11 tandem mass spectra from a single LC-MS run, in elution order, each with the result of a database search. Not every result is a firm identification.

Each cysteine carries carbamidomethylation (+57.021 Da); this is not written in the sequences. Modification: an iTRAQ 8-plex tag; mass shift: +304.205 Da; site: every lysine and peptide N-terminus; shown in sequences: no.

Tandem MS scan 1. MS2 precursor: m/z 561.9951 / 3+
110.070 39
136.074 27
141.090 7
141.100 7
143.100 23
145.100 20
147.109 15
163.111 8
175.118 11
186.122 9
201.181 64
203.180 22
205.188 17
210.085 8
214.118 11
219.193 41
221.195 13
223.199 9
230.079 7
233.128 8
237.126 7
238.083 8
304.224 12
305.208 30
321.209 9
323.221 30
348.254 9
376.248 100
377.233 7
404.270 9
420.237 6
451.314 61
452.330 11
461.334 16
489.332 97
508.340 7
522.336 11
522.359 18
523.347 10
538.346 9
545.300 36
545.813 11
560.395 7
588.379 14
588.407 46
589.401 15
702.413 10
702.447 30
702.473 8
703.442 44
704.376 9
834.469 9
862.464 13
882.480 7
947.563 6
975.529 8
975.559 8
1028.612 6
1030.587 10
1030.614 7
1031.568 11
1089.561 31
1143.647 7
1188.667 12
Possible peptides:
1. ALVNVGGDMAK via the M+1 peak (firm, 98%)
Calculated monoisotopic mass: 1681.9646 Da
Cleavages seen: 8 of 10
Fragment ions: 451.314 is y1 +K, 522.359 is y2 +A, 882.480 is y6, 376.248 is b1 +A, 489.332 is b2 +L, 588.407 is b3 +V, 702.447 is b4 +N, 1030.587 is b8, 348.254 is a1, 461.334 is a2, 214.118 is int. VGG, 230.079 is int. GGD

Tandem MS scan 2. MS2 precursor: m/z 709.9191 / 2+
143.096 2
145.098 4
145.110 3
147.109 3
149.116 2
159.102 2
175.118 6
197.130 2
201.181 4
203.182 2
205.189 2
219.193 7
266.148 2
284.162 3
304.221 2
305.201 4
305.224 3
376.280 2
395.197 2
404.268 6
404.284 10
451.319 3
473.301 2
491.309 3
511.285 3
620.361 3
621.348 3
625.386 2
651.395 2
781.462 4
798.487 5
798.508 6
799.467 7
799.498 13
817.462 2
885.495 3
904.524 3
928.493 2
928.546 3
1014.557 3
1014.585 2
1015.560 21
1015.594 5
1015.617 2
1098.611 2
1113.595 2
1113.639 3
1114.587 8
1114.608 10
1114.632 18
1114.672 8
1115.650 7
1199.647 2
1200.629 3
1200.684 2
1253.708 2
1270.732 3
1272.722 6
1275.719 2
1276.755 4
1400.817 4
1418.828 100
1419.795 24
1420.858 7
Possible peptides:
1. VSEPVSINIR via the M+1 peak (tentative, 40%)
2. another sequence or form (tentative, 60%)
Fragment ions: 175.118 is y1 +R, 798.487 is y7, 1014.557 is y9 +SE, 404.284 is b1 +V, 491.309 is b2 +S, 620.361 is b3 +E, 781.462 is y7-NH3, 473.301 is b2-H2O, 885.495 is b6-H2O, 1113.595 is b8-NH3, 376.280 is a1, 799.498 is y7 iso1, 1015.560 is y9 iso1, 1114.608 is b8-NH3 iso1

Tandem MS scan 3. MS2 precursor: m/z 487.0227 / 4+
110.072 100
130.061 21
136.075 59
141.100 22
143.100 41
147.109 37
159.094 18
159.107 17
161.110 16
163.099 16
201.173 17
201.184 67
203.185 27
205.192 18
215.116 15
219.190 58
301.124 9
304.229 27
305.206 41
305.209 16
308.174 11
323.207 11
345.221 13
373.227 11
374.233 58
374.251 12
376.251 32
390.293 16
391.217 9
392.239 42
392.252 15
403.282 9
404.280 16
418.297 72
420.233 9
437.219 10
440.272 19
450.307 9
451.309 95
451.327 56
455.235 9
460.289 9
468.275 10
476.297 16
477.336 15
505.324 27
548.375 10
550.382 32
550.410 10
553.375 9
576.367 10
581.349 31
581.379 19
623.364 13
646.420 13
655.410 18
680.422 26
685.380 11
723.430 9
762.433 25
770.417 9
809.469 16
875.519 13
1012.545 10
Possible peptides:
1. SLAEGLHYN[+0.9840]GFK (tentative, 55%)
2. SLAEGLHYNGFK via the M+1 peak (tentative, 40%)
Protein: DUF5110 domain-containing protein (Ahy_Scaffold1g107315, A0A444WVB5)
Fragment ions, assuming the first: 451.327 is y1 +K, 655.410 is y3 +GF, 392.239 is b1 +S, 505.324 is b2 +L, 576.367 is b3 +A, 762.433 is b5 +EG, 875.519 is b6 +L, 477.336 is a2, 548.375 is a3, 308.174 is int. GLH, 110.072 is Imm-H, 136.075 is Imm-Y

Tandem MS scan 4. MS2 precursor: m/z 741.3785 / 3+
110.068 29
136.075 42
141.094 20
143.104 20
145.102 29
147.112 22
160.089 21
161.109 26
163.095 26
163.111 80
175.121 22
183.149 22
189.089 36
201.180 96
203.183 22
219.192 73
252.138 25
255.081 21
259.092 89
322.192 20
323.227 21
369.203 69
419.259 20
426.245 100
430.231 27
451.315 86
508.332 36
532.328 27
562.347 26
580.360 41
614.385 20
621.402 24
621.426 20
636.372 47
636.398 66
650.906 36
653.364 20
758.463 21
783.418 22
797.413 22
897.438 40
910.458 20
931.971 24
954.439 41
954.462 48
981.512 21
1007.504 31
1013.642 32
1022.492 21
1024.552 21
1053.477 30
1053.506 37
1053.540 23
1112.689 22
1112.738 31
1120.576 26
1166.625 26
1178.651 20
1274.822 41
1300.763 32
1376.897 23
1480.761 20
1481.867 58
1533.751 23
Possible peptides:
1. NSFEDGVLGTTCPIPPGR via the M+1 peak (fair, 65%)
2. another sequence or form (speculative, 35%)
Fragment ions: 175.121 is y1 +R, 426.245 is y4 +PPG, 636.372 is y6 +PI, 419.259 is b1 +N, 653.364 is b3 +SF, 897.438 is b5 +ED, 954.439 is b6 +G, 1053.506 is b7 +V

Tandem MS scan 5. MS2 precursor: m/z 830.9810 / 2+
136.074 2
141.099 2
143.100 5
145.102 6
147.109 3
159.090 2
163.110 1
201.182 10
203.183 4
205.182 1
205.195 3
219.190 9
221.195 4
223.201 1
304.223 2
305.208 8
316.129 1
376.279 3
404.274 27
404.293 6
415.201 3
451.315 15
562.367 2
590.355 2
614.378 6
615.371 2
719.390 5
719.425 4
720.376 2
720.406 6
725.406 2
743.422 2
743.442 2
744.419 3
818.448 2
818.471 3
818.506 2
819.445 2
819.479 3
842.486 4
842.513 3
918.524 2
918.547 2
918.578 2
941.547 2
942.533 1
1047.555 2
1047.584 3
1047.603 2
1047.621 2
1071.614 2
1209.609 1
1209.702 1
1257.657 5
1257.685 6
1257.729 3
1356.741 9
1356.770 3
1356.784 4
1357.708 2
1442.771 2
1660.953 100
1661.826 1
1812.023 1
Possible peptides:
1. VWEVVEYK via the M+1 peak (firm, 99%)
Calculated monoisotopic mass: 1658.9493 Da
Cleavages seen: 7 of 7
Fragment ions: 451.315 is y1 +K, 614.378 is y2 +Y, 743.422 is y3 +E, 842.486 is y4 +V, 941.547 is y5 +V, 404.274 is b1 +V, 590.355 is b2 +W, 719.390 is b3 +E, 818.471 is b4 +V, 725.406 is y3-H2O, 376.279 is a1, 562.367 is a2, 136.074 is Imm-Y, 159.090 is Imm-W, 305.208 is tag ion, 744.419 is y3 iso1, 819.479 is b4 iso1

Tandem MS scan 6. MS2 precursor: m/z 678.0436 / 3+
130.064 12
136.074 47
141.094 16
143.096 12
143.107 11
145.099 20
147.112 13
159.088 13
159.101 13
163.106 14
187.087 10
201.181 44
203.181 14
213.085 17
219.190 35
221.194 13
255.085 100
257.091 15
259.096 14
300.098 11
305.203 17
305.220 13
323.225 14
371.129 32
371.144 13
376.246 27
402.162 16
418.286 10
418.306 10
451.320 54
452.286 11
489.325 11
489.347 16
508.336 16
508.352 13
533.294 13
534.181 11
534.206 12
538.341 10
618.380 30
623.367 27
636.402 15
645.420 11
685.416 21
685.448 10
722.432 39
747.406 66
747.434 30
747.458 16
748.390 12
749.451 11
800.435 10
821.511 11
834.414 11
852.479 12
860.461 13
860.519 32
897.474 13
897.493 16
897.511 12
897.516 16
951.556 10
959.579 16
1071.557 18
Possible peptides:
1. ALEELVSSPDFSK via the M+2 peak (firm, 99%)
Calculated monoisotopic mass: 2029.1193 Da
Cleavages seen: 11 of 12
Fragment ions: 451.320 is y1 +K, 538.341 is y2 +S, 685.416 is y3 +F, 800.435 is y4 +D, 897.493 is y5 +P, 1071.557 is y7 +SS, 376.246 is b1 +A, 489.325 is b2 +L, 618.380 is b3 +E, 747.406 is b4 +E, 860.519 is b5 +L, 959.579 is b6 +V

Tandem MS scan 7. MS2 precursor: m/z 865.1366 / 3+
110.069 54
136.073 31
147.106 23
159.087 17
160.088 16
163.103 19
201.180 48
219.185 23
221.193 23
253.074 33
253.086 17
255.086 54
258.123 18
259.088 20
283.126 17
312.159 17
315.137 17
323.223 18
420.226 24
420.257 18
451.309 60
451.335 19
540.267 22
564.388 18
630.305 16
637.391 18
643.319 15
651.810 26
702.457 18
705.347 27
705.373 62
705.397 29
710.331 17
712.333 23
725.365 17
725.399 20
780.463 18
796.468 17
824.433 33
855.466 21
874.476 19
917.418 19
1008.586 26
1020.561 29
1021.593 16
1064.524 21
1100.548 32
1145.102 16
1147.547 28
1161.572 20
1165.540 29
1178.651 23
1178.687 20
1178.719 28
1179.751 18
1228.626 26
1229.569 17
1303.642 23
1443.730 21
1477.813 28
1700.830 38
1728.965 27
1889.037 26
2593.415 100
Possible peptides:
1. DIGDPDFTHIGIDIN[+0.9840]TLK (fair, 65%)
2. another sequence or form (speculative, 35%)
Fragment ions: 451.309 is y1 +K, 780.463 is y4 +N[+0.9840]TL, 1008.586 is y6 +DI, 1178.687 is y8 +GI, 1889.037 is y14, 705.373 is b4, 1064.524 is b7 +PDF, 1165.540 is b8 +T, 651.810 is b9^2 +H, 1700.830 is b13, 637.391 is y9-H2O^2, 1147.547 is b8-H2O, 110.069 is Imm-H

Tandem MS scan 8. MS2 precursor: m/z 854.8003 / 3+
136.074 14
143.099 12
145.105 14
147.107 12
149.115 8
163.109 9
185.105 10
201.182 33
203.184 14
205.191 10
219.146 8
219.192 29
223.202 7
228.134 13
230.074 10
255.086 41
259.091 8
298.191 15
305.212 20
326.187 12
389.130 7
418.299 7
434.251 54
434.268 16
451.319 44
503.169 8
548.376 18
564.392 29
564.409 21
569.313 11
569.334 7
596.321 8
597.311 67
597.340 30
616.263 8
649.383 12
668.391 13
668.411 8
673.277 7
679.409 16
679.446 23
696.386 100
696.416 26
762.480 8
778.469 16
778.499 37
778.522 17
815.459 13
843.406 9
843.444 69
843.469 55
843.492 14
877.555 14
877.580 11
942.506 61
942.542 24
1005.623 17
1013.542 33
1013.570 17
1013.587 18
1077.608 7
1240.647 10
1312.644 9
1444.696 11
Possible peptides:
1. EYVFVAN[+0.9840]SDNLGAVVDLK (tentative, 55%)
2. EYVFVANSDN[+0.9840]LGAVVDLK (speculative, 35%)
Fragment ions, assuming the first: 451.319 is y1 +K, 564.409 is y2 +L, 778.499 is y4 +VD, 877.555 is y5 +V, 1005.623 is y7 +GA, 434.251 is b1 +E, 597.311 is b2 +Y, 696.386 is b3 +V, 843.444 is b4 +F, 942.506 is b5 +V, 1013.570 is b6 +A, 1444.696 is b10, 1312.644 is b9-H2O, 569.313 is a2, 668.391 is a3, 815.459 is a4, 228.134 is int. NL, 389.130 is int. AN[+0.9840]SD, 136.074 is Imm-Y, 305.212 is tag ion

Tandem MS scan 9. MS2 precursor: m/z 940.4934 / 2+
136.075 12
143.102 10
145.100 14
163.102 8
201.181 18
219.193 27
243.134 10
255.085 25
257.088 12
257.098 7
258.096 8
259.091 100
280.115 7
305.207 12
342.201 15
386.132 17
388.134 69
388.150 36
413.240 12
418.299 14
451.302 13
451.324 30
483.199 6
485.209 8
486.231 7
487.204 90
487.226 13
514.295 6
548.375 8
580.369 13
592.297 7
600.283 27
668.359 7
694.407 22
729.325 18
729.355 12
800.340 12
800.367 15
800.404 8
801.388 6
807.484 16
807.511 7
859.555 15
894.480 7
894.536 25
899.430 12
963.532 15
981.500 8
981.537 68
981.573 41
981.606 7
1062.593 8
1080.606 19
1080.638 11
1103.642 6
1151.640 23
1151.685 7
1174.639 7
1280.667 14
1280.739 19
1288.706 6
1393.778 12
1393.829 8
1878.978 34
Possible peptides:
1. LSQILN[+0.9840]EANPSIEF (speculative, 25%)
2. another sequence or form (fair, 75%)
Fragment ions: 592.297 is y5, 418.299 is b1 +L, 859.555 is b5, 1103.642 is b7 +N[+0.9840]E, 1174.639 is b8 +A, 1288.706 is b9 +N

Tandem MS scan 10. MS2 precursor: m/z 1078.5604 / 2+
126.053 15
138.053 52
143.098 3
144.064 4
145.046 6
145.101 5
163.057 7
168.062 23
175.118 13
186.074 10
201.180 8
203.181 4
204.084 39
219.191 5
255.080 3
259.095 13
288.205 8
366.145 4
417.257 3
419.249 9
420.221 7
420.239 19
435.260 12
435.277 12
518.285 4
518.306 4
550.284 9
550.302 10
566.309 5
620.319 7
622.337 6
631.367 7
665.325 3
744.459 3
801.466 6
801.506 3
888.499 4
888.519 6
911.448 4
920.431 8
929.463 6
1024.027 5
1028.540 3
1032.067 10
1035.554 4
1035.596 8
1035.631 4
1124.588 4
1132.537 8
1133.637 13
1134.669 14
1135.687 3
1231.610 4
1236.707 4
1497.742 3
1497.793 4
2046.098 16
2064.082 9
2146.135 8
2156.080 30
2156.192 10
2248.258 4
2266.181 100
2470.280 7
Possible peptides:
1. DAEGQDVLLFVDN[+0.9840]IFR (good, 90%)
Calculated monoisotopic mass: 2155.1104 Da
Cleavages seen: 8 of 15
Fragment ions: 175.118 is y1 +R, 435.277 is y3 +IF, 550.302 is y4 +N[+0.9840], 665.325 is y5 +D, 911.448 is y7 +FV, 1236.707 is y10 +VLL, 420.239 is b1 +D, 620.319 is b3 +AE, 920.431 is b6 +GQD, 417.257 is y3-H2O

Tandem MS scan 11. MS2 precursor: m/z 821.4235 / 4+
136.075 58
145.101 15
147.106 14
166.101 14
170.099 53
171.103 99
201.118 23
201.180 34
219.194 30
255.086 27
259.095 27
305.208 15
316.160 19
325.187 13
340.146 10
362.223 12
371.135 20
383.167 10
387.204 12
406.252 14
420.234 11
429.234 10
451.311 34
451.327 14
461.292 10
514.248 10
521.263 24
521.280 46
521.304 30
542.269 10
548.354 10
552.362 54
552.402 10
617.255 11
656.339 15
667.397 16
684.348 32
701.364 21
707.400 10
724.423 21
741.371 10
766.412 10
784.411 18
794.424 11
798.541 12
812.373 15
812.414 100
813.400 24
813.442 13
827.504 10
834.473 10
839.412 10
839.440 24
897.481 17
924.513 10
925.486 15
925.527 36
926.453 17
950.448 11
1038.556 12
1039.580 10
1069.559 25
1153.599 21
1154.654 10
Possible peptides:
1. TDYQLIDISEDGFVSLLTEN[+0.9840]GN[+0.9840]TK (good, 85%)
2. another sequence or form (speculative, 15%)
Calculated monoisotopic mass: 3281.6652 Da
Cleavages seen: 10 of 23
Fragment ions: 451.311 is y1 +K, 552.362 is y2 +T, 667.397 is y3 +N[+0.9840], 724.423 is y4 +G, 839.440 is y5 +N[+0.9840], 521.280 is b2 +TD, 684.348 is b3 +Y, 812.414 is b4 +Q, 925.486 is b5 +L, 1153.599 is b7 +ID, 707.400 is y4-NH3, 784.411 is a4, 429.234 is int. IDIS, 136.075 is Imm-Y

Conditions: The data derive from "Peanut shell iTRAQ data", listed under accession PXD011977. Species of origin: Arachis hypogaea. Sample details: run type: fraction series; material: shell; extract: high-pH reversed-phase peptide fraction; itraq channels: mixed treatment conditions. Proteins were digested with trypsin. Instrument of acquisition: TripleTOF 5600.